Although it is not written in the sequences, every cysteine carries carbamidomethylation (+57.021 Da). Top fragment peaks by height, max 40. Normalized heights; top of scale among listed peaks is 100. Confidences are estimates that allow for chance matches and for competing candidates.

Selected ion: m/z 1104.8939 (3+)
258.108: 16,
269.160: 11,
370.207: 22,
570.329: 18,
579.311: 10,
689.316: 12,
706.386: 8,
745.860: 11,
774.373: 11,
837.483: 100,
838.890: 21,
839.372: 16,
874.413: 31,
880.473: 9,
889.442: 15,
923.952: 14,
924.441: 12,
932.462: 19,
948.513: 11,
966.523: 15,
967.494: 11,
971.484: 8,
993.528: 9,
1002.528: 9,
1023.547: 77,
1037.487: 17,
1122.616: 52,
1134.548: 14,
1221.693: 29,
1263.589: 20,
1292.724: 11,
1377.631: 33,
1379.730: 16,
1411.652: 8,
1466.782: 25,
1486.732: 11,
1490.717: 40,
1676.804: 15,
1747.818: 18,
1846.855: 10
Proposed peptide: ILTVEDHYYEGGIGEAVSSAVVGEPGITVTHL
Est. probability: 99%
PTMs: none; Molecular formula: C148H230N36O50; Monoisotopic mass: 3311.6562 Da; Precursor error: +1.1 ppm; Intensity explained: 80%; Source protein: Transketolase (TKT, P29401); Protein positions: 556-587; Species: Homo sapiens; Observed mass: 3311.660 Da; Order not fixed by the main ion series: I1-Y8, P25-I27, T28-V29, H31-L32
Assignments:
837.483  y8
1023.547  y10
1122.616  y11
1490.717  b13
1377.631  b12
874.413  b16^2+
1221.693  y12
1466.782  y15
370.207  y3
838.890  b15^2+
1263.589  b10
1747.818  b16
570.329  y5
1037.487  b20-H2O^2+
258.108  int(GEA)
1676.804  b15
966.523  y9
1134.548  b9
923.952  b17^2+
689.316  b12^2+
948.513  y9-H2O
1292.724  y13
774.373  b14^2+
745.860  b13^2+
269.160  y2
971.484  b8

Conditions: The analysed material came from Homo sapiens. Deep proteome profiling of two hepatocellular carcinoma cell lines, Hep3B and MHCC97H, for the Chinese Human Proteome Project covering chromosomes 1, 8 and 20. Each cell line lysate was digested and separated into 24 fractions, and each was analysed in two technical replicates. Conditions of this sample: run type: fraction series; strain: MHCC97H; material: cells; health: hepatocellular carcinoma; method: Q Exactive, data-dependent LC-MS/MS; fraction: fraction 8. Fragmentation method: HCD.